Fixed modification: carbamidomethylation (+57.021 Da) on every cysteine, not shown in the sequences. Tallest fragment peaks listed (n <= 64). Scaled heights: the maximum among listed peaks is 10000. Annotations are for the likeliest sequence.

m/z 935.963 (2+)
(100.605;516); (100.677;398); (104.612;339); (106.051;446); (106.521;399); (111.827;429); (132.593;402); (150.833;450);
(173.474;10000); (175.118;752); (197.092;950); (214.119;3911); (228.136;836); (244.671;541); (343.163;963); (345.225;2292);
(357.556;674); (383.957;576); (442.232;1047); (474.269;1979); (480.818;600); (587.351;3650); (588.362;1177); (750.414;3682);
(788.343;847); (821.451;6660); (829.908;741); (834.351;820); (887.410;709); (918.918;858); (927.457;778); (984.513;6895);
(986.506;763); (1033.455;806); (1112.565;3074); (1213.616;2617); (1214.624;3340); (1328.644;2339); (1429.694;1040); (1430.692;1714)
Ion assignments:
| m/z | ion |
|---|---|
| 175.118 | y1 |
| 197.092 | b2-NH3 |
| 214.119 | b2 |
| 228.136 | internal NL |
| 343.163 | internal NLD |
| 345.225 | y3 |
| 442.232 | b4 |
| 474.269 | y4 |
| 587.351 | y5 |
| 750.414 | y6 |
| 821.451 | y7 |
| 887.410 | b8 |
| 927.457 | precursor-NH3(2+) |
| 984.513 | y8 |
| 1033.455 | b9-NH3 |
| 1112.565 | y9 |
| 1213.616 | y10 |
| 1214.624 | y10 iso1 |
| 1328.644 | y11 |
| 1429.694 | y12 |
| 1430.692 | y12 iso1 |
Candidate sequences:
1. VNLDTDTQYAYLEGIR (confidence 99%)
Mods: none; Monoisotopic mass: 1869.9109 Da; Matched intensity: 70%; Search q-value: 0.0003; Observed mass: 1869.911 Da; Order taken from the database: V1-N2, L3-D4, G14-I15

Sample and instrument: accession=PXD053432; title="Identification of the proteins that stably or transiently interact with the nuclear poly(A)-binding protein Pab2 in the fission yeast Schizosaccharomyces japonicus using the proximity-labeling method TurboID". The sample derives from Schizosaccharomyces japonicus. Sample conditions: material: vegetative cells; genotype: Pab2-TurboID fusion; treatment: bait: Pab2-TurboID proximity labeling; extract: streptavidin enrichment of biotinylated proteins. Proteins were cut into peptides with trypsin. Fragment spectra were generated by HCD and measured on Orbitrap Fusion.